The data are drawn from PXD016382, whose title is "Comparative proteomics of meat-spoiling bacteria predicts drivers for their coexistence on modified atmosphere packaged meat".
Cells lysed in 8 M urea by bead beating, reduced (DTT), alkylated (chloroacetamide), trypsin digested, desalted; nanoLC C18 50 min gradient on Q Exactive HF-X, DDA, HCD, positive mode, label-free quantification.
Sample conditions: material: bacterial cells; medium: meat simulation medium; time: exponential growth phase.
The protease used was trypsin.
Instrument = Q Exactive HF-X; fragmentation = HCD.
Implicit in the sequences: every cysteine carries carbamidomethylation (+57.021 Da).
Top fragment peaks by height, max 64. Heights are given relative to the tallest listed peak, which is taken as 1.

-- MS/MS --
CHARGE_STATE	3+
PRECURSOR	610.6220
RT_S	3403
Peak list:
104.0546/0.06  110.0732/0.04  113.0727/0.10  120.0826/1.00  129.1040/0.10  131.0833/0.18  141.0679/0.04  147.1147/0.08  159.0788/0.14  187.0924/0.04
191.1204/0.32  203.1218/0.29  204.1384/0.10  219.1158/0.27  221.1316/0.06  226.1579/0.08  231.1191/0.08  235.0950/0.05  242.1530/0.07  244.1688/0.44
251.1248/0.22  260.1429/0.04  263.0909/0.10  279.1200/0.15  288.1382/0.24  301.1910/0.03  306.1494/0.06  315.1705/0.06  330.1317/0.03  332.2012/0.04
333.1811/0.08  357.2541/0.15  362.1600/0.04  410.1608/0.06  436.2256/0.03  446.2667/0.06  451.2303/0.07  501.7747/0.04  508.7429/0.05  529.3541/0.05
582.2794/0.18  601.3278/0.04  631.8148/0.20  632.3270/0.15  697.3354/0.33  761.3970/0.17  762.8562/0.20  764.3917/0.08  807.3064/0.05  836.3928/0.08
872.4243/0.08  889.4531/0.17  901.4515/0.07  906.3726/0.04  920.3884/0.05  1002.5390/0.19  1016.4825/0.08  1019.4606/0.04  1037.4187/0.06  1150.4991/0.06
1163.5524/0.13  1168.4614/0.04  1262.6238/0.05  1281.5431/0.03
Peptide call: GTFMMVFDHYEDLPK
Probability: 0.99
Modifications: none
Molecular formula: C84H120N18O24S2
Mass error: +15.1 ppm
Share of listed intensity explained: 67%
Cleavages seen: 12 of 14
Measured neutral mass: 1828.844 Da
Residues whose order the peaks leave open: G1-T2, E11-D12
Ions assigned:
mz,ion
120.0826,immonium F
244.1688,y2
697.3354,y11++
203.1218,MV-CO internal
288.1382,b3-H2O
251.1248,FM-CO internal
631.8148,y10++
762.8562,y12++
131.0833,a2
582.2794,y9++
279.1200,FM internal
357.2541,y3
159.0788,b2
1163.5524,y9
129.1040,y1-H2O
263.0909,MM internal
226.1579,y2-H2O
147.1147,y1
1016.4825,y8
836.3928,y13++
764.3917,y6
231.1191,MV internal
901.4515,y7
451.2303,y7++
410.1608,FMM internal
306.1494,b3
104.0546,immonium M
235.0950,MM-CO internal
1262.6238,y10
508.7429,y8++
141.0679,b2-H2O
601.3278,y5
362.1600,MMV internal
110.0732,immonium H
Looks chimeric with: AFLQEWIEGK [z=2] - y2 204.1384, b2 219.1158, b3 332.2012, y3 333.1811, y4 446.2667, y6 761.3970, y7 889.4531, y8 1002.5390